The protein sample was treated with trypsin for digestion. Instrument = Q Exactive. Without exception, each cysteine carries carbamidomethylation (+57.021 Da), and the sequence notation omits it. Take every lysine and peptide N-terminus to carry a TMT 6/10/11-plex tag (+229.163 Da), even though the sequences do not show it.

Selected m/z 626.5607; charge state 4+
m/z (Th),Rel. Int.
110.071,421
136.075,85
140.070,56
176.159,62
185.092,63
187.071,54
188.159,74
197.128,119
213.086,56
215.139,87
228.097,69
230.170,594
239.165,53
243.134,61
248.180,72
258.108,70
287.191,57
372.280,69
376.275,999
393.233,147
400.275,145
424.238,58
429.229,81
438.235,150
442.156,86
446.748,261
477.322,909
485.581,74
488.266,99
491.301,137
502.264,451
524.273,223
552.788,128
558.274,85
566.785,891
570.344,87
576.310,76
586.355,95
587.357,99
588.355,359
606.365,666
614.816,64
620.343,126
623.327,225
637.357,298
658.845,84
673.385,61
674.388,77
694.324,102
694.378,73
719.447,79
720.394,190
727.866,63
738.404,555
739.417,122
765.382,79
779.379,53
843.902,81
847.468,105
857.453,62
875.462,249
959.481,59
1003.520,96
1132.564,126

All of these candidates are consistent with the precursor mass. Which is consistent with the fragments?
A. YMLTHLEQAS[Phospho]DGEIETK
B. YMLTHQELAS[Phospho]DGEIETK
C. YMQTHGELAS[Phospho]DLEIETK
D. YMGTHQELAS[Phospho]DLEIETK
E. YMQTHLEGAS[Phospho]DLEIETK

(B)
Count the b and y ions that match: 13 for A, 17 for B, 7 for C, 7 for D and 11 for E.

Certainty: near certain, 99%
Peak labels: 376.275 y1 +K; 477.322 y2 +T; 239.165 y2 2+; 606.365 y3 +E; 719.447 y4 +I; 393.233 b1 +Y; 524.273 b2 +M; 637.357 b3 +L; 738.404 b4 +T; 875.462 b5 +H; 438.235 b5 2+; 1003.520 b6 +Q; 502.264 b6 2+; 1132.564 b7 +E; 566.785 b7 2+; 623.327 b8 2+ +L; 658.845 b9 2+ +A; 588.355 y3-H2O; 720.394 b4-H2O; 857.453 b5-H2O; 429.229 b5-H2O 2+; 558.274 b7-NH3 2+; 614.816 b8-NH3 2+; 779.379 b12-H3PO4 2+; 843.902 b13-H3PO4 2+; 847.468 a5; 187.071 internal-GE; 197.128 internal-LT-H2O; 215.139 internal-LT; 243.134 internal-EL; 258.108 internal-QE; 110.071 imm. H; 136.075 imm. Y; 230.170 intact tag